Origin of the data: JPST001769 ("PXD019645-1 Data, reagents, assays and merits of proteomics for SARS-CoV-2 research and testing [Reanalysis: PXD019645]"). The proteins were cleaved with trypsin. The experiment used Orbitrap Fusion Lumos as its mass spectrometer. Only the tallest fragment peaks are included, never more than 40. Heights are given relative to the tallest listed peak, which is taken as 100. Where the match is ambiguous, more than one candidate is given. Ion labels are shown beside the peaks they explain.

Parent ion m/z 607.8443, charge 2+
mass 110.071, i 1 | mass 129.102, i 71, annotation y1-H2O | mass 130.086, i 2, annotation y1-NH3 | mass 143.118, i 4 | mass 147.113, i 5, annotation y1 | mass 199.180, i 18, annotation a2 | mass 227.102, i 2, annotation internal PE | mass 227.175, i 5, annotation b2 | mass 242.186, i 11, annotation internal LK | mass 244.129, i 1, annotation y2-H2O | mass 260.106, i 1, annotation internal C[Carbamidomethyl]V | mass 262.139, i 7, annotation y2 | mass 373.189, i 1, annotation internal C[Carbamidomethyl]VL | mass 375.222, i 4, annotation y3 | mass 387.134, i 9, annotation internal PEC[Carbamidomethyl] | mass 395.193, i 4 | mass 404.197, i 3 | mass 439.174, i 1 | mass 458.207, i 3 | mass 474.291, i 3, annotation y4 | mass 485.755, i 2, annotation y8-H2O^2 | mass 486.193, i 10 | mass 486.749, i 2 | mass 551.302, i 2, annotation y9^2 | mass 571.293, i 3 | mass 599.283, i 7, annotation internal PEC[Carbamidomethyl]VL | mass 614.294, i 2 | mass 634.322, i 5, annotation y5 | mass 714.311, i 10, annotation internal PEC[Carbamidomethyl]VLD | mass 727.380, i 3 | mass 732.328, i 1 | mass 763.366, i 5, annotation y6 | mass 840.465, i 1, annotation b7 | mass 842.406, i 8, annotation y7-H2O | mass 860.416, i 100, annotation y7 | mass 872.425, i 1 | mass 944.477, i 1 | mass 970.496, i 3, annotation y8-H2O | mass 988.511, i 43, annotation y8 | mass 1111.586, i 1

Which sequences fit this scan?
LLKPEC[Carbamidomethyl]VLDK
How sure: 99%

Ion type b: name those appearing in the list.
b2 and b7.

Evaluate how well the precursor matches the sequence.
Theoretical m/z = 607.8443, thus error = 0.0 ppm.